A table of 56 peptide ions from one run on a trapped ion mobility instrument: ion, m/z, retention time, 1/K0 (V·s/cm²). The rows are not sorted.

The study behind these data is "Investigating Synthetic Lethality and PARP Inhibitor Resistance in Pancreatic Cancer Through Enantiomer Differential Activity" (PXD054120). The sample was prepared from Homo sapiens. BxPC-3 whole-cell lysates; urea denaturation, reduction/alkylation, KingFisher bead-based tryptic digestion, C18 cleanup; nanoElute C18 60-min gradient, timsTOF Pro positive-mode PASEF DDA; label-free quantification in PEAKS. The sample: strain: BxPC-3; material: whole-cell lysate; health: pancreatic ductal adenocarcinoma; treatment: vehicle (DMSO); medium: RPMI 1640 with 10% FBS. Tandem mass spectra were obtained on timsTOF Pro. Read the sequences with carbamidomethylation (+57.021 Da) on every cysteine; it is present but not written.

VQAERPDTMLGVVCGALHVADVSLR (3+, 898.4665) RT 48.8 min; 1/K0 = 1.120
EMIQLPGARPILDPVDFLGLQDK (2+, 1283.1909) RT 55.1 min; 1/K0 = 1.281
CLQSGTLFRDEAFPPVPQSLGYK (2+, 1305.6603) RT 42.6 min; 1/K0 = 1.342
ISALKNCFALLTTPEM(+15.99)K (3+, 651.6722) RT 30.9 min; 1/K0 = 0.933
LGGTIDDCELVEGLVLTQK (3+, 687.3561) RT 47.3 min; 1/K0 = 0.918
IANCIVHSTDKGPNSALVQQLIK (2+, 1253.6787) RT 33.4 min; 1/K0 = 1.269
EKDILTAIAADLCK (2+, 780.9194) RT 45.2 min; 1/K0 = 1.008
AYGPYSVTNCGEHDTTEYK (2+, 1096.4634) RT 22.9 min; 1/K0 = 1.150
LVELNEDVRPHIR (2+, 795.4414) RT 25.0 min; 1/K0 = 1.040
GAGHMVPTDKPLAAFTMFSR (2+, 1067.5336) RT 38.4 min; 1/K0 = 1.176
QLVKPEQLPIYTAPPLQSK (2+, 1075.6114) RT 36.7 min; 1/K0 = 1.216
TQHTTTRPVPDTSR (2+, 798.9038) RT 10.8 min; 1/K0 = 1.015
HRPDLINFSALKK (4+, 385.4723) RT 24.7 min; 1/K0 = 0.701
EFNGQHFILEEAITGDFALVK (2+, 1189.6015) RT 52.3 min; 1/K0 = 1.261
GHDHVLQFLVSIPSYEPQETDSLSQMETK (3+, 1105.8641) RT 45.8 min; 1/K0 = 1.040
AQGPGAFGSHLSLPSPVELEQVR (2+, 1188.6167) RT 42.7 min; 1/K0 = 1.316
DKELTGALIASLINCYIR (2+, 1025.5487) RT 57.6 min; 1/K0 = 1.167
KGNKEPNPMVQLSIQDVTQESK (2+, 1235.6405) RT 31.3 min; 1/K0 = 1.230
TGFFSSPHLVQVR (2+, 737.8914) RT 32.6 min; 1/K0 = 0.992
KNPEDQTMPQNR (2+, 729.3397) RT 12.3 min; 1/K0 = 0.937
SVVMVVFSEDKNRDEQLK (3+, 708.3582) RT 30.0 min; 1/K0 = 0.923
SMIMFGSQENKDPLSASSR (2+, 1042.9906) RT 32.5 min; 1/K0 = 1.197
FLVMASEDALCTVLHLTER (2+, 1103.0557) RT 54.4 min; 1/K0 = 1.335
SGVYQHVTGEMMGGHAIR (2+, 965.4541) RT 24.9 min; 1/K0 = 1.102
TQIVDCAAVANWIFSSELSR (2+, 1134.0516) RT 53.9 min; 1/K0 = 1.212
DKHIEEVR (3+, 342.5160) RT 8.9 min; 1/K0 = 0.694
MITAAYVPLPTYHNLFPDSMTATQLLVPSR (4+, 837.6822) RT 54.6 min; 1/K0 = 1.036
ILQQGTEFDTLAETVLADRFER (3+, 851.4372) RT 50.0 min; 1/K0 = 1.037
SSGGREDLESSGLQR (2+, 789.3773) RT 16.0 min; 1/K0 = 1.015
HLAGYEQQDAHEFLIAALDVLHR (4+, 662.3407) RT 47.8 min; 1/K0 = 0.885
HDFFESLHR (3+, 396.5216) RT 24.6 min; 1/K0 = 0.700
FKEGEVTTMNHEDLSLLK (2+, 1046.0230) RT 30.5 min; 1/K0 = 1.165
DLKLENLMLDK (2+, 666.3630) RT 38.6 min; 1/K0 = 0.950
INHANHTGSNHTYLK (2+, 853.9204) RT 8.7 min; 1/K0 = 1.056
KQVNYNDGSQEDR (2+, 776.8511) RT 10.9 min; 1/K0 = 0.967
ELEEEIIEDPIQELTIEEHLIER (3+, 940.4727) RT 55.8 min; 1/K0 = 0.985
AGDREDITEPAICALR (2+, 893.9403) RT 29.9 min; 1/K0 = 1.059
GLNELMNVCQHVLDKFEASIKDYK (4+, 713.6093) RT 50.3 min; 1/K0 = 0.901
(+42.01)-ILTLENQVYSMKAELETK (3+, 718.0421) RT 42.8 min; 1/K0 = 0.983
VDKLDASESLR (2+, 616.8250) RT 18.7 min; 1/K0 = 0.907
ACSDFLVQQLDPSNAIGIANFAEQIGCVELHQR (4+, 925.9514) RT 58.2 min; 1/K0 = 1.061
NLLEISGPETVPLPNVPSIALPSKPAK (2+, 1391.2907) RT 49.1 min; 1/K0 = 1.349
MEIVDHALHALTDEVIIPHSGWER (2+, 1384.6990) RT 46.8 min; 1/K0 = 1.312
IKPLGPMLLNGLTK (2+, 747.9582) RT 39.1 min; 1/K0 = 1.020
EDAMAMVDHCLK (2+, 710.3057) RT 29.9 min; 1/K0 = 0.990
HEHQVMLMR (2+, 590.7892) RT 14.4 min; 1/K0 = 0.886
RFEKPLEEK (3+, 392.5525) RT 12.3 min; 1/K0 = 0.704
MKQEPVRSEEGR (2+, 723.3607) RT 8.8 min; 1/K0 = 0.949
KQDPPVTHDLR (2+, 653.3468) RT 12.6 min; 1/K0 = 0.900
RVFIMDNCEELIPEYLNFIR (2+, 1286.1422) RT 53.6 min; 1/K0 = 1.294
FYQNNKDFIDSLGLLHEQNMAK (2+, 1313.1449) RT 39.6 min; 1/K0 = 1.285
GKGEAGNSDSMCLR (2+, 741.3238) RT 13.9 min; 1/K0 = 0.977
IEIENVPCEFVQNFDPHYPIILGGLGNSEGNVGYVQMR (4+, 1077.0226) RT 56.2 min; 1/K0 = 1.199
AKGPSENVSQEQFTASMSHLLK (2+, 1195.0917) RT 33.4 min; 1/K0 = 1.223
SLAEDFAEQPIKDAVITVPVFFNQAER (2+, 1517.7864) RT 54.0 min; 1/K0 = 1.375
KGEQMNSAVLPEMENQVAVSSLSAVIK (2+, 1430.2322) RT 46.4 min; 1/K0 = 1.379